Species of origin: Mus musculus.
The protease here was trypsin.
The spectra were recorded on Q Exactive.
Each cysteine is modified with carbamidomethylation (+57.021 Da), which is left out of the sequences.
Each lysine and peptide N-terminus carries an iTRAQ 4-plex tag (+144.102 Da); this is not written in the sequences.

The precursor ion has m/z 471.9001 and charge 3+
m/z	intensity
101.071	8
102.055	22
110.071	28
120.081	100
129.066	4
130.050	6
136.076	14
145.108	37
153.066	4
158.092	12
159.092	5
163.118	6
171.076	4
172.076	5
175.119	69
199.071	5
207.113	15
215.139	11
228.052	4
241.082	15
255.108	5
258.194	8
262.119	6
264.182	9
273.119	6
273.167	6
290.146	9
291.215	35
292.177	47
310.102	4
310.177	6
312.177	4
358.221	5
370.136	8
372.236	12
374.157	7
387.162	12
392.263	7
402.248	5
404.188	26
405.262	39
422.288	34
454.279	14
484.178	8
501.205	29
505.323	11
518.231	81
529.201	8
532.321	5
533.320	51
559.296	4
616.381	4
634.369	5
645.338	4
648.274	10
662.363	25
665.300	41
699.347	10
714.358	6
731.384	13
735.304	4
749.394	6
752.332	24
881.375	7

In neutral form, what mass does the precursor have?
By the relation M = (m/z − 1.00728) × 3, M is 1412.678 Da.

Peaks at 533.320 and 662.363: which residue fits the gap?
The observed gap, 129.043, agrees with the residue mass of glutamate (E), 129.043.

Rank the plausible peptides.
FLQESFNNDR, confident

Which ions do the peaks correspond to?
175.119 (y1 +R) | 290.146 (y2 +D) | 404.188 (y3 +N) | 518.231 (y4 +N) | 665.300 (y5 +F) | 752.332 (y6 +S) | 881.375 (y7 +E) | 292.177 (b1 +F) | 405.262 (b2 +L) | 533.320 (b3 +Q) | 662.363 (b4 +E) | 749.394 (b5 +S) | 158.092 (y1-NH3) | 273.119 (y2-NH3) | 387.162 (y3-NH3) | 501.205 (y4-NH3) | 648.274 (y5-NH3) | 735.304 (y6-NH3) | 645.338 (b4-NH3) | 731.384 (b5-H2O) | 264.182 (a1) | 505.323 (a3) | 634.369 (a4) | 262.119 (internal FN) | 101.071 (immonium Q) | 102.055 (immonium E) | 120.081 (immonium F) | 145.108 (intact tag)

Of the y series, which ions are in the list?
y1, y2, y3, y4, y5, y6 and y7.

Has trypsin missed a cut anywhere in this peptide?
Zero.